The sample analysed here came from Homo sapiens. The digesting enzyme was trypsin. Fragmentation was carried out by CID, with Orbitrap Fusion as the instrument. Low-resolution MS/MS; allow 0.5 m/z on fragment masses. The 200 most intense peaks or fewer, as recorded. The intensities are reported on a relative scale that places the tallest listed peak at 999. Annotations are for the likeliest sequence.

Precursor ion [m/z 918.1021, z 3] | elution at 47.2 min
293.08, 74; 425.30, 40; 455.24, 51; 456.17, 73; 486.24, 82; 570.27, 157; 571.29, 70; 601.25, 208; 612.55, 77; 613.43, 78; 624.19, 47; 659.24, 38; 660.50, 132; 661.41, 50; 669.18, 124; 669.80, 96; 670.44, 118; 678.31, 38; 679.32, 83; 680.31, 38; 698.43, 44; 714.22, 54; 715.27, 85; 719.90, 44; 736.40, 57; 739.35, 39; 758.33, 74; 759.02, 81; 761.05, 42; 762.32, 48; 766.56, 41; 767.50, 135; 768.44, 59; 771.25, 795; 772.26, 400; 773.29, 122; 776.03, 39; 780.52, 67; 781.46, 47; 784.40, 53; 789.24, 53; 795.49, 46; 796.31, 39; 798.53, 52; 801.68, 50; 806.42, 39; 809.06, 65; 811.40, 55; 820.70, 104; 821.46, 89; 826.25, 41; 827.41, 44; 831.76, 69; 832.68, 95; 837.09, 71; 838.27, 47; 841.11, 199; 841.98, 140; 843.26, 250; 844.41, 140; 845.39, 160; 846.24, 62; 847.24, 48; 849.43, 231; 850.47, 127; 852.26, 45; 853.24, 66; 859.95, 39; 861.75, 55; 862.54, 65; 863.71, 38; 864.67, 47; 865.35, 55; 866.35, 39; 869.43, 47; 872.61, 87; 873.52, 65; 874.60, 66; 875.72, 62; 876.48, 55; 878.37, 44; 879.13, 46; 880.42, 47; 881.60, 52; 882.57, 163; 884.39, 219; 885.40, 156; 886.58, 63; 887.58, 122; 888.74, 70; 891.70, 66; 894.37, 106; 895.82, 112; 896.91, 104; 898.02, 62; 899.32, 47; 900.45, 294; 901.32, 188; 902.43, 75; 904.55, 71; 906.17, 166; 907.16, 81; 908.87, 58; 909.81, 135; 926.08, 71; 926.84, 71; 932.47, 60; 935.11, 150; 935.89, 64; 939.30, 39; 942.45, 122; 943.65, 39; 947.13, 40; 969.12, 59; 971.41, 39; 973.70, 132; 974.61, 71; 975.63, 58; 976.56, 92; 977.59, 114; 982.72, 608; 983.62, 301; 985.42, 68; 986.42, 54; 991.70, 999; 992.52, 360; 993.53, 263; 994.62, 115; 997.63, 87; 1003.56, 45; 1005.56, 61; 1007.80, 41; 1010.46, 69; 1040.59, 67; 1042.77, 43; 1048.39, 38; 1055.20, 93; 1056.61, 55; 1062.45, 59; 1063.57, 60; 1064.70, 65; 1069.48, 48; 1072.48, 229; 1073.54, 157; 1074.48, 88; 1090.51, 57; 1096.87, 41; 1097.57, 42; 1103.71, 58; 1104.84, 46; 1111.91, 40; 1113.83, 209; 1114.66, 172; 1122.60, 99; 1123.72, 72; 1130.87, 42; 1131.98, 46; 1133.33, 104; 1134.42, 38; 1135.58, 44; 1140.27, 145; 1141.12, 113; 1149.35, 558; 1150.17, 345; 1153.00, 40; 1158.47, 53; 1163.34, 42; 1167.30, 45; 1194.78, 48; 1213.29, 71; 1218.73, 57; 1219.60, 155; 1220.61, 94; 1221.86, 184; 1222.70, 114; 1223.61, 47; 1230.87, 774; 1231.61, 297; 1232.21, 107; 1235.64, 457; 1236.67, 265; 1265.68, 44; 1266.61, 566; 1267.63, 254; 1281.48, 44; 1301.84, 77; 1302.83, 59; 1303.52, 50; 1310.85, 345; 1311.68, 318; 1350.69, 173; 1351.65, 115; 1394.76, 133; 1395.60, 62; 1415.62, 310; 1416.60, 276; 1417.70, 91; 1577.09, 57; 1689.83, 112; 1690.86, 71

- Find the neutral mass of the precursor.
  2751.284 Da, from (m/z − 1.00728) × 3.

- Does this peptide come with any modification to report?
  Modified: yes (carbamidomethylation on C12 and carbamidomethylation on C24).

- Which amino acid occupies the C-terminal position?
  That is asparagine (N).

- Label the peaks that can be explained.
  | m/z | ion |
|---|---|
| 293.08 | y2 +C(+57.02)N |
| 456.17 | y3 +Y |
| 771.25 | y6 +PFA |
| 884.39 | y7 +L |
| 985.42 | y8 +T |
| 1072.48 | y9 +S |
| 1219.60 | y10 +F |
| 1415.62 | y12 +PV |
| 679.32 | b6 |
| 736.40 | b7 +G |
| 849.43 | b8 +L |
| 977.59 | b10 +AG |
| 669.18 | b13++ +SC(+57.02)L |
| 767.50 | b15++ +PV |
| 841.11 | b16++ +F |
| 935.11 | b18++ +ST |
| 991.70 | b19++ +L |
| 1113.83 | b21++ +PF |
| 1149.35 | b22++ +A |
| 1230.87 | b23++ +Y |
| 1310.85 | b24++ +C(+57.02) |
| 660.50 | b13-H2O++ |
| 982.72 | b19-H2O++ |
| 1140.27 | b22-H2O++ |
| 680.31 | b6 iso1 |
| 772.26 | y6 iso1 |
| 850.47 | b8 iso1 |
| 885.40 | y7 iso1 |
| 986.42 | y8 iso1 |
| 1073.54 | y9 iso1 |
| 1220.61 | y10 iso1 |
| 1416.60 | y12 iso1 |

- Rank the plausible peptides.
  {"AHNQDLGLAGSC(+57.02)LPVFSTLPFAYC(+57.02)N": "99%"}

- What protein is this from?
  Collagen alpha-4(IV) chain (COL4A4, P53420), residues 1502 to 1526.